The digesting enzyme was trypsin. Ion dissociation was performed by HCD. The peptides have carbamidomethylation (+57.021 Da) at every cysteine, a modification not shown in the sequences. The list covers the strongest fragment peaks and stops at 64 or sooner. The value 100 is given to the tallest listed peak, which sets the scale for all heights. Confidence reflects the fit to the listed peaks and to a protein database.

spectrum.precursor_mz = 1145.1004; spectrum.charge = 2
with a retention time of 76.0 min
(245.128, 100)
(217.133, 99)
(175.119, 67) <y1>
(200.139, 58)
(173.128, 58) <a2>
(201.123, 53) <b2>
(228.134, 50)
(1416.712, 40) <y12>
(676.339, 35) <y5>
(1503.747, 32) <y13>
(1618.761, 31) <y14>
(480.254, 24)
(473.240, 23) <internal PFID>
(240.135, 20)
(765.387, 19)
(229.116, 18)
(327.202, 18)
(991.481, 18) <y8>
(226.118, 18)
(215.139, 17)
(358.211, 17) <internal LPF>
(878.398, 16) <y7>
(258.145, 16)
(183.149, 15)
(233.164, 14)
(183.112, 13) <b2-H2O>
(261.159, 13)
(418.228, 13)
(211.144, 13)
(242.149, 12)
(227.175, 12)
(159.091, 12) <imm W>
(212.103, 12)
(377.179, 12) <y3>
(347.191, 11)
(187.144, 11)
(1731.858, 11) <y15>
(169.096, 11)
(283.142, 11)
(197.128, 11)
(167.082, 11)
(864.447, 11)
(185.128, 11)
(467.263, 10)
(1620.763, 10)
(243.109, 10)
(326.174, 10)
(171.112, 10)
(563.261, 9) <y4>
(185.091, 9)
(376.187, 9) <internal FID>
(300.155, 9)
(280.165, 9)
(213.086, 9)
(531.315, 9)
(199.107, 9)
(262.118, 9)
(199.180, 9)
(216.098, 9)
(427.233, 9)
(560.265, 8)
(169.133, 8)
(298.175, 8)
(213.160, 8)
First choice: SLLPFIDSPNTLLSDLWSDR, tentative; else SLLPFLDSPNTLLSDLWSDR, tentative
Precursor neutral mass: 2288.186 Da